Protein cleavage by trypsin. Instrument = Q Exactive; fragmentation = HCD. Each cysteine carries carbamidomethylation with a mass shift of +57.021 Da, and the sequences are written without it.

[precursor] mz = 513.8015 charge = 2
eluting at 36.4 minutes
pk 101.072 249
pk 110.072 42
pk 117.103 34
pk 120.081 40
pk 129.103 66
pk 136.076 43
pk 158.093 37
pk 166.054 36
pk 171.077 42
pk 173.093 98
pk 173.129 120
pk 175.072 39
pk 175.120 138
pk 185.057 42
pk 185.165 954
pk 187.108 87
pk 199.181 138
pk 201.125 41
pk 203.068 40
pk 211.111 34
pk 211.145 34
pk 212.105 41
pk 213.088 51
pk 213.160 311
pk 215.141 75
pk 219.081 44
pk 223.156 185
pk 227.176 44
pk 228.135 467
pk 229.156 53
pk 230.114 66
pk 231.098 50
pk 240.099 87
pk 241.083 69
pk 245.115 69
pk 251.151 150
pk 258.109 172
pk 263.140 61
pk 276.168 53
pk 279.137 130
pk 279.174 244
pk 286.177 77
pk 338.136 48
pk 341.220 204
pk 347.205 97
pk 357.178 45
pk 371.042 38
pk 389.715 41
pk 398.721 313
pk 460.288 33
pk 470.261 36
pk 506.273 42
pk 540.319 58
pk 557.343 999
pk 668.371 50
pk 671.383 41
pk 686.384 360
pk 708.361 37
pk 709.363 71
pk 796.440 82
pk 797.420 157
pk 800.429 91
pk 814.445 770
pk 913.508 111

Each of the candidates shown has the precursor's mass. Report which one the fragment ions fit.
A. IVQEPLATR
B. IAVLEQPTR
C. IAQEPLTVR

Chosen: A (IVQEPLATR). Matched b and y ion counts: 12 for A, 3 for B and 2 for C.

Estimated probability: 99%
Marked peaks: 101.072 imm Q; 158.093 y1-17; 173.093 int(AT); 175.120 y1; 185.165 a2; 211.145 int(PL); 213.160 b2; 228.135 int(VQ); 230.114 int(QE-28); 240.099 int(QE-18); 258.109 int(QE); 276.168 y2; 279.174 y5^2; 286.177 int(LAT); 341.220 b3; 347.205 y3; 357.178 int(VQE); 398.721 y7-18^2; 460.288 y4; 470.261 b4; 540.319 y5-17; 557.343 y5; 668.371 y6-18; 686.384 y6; 796.440 y7-18; 797.420 y7-17; 814.445 y7; 913.508 y8